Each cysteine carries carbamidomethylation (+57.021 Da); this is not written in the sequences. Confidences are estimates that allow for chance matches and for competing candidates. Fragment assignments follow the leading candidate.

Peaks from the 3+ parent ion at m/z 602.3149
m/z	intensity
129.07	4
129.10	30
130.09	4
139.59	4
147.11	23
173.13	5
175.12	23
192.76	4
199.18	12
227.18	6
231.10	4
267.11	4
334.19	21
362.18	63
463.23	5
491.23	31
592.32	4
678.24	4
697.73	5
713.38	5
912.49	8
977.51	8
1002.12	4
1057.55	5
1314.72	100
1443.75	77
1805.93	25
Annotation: y1 at 175.12; a3 at 334.19; b3 at 362.18; a4 at 463.23; b4 at 491.23; y13-H2O++ at 713.38; y8-NH3 at 912.49; y12 at 1314.72; y13 at 1443.75
Candidate peptides:
1. (pyro)-QLHEGQTVVERVEAAR: weak

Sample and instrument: Taxonomy: Nitrososphaera viennensis EN76. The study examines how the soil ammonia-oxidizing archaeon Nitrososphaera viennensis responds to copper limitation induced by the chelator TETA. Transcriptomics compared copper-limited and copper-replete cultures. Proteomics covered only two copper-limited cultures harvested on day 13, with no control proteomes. Experimental condition: strain: EN76; material: cells; treatment: copper limitation (TETA chelator); time: 13 days; extract: TRIzol protein extract. Digestion protease: trypsin. The data come from Q Exactive Plus. The software merged each recognised isotope cluster into one peak at charge 1.